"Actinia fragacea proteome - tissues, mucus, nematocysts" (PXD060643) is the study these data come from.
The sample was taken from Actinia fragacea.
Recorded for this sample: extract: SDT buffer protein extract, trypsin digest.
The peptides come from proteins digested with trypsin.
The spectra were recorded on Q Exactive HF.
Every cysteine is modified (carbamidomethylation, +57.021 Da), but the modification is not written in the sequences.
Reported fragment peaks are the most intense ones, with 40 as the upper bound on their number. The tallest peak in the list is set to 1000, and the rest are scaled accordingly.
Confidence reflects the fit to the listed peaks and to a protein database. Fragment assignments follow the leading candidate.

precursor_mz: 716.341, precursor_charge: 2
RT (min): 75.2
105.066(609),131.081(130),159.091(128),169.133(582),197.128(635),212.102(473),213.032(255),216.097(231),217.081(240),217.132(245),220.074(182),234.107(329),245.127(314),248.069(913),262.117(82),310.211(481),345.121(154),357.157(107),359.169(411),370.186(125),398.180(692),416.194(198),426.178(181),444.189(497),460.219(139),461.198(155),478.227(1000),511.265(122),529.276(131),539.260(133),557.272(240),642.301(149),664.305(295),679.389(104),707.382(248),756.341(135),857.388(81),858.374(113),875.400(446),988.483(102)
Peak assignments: 234.107 y2+ +NT, 478.227 y4+ +PF, 664.305 y5+ +W, 875.400 y7+ +PN, 988.483 y8+ +L, 248.069 b2+ +SC, 345.121 b3+ +P, 444.189 b4+ +V, 557.272 b5+ +L, 216.097 y2-H2O+, 217.081 y2-NH3+, 460.219 y4-H2O+, 461.198 y4-NH3+, 857.388 y7-H2O+, 858.374 y7-NH3+, 426.178 b4-H2O+, 539.260 b5-H2O+, 220.074 a2+, 416.194 a4+, 529.276 a5+, 169.133 PV-CO internal, 197.128 PV internal, 212.102 PN internal, 217.132 PF-CO internal, 245.127 PF internal, 262.117 FN internal, 310.211 PVL internal, 357.157 CPV internal, 359.169 PFN internal, 398.180 PNW internal, 511.265 LPNW internal, 642.301 PNWPF internal, 707.382 PVLPNW internal, 756.341 PNWPFN internal, 159.091 immonium W
Candidate: SCPVLPNWPFNT
Match confidence: 99%
Elemental formula: C66H94N16O18S
Calculated monoisotopic mass: 1430.6653 Da
Bonds covered: 7 of 11
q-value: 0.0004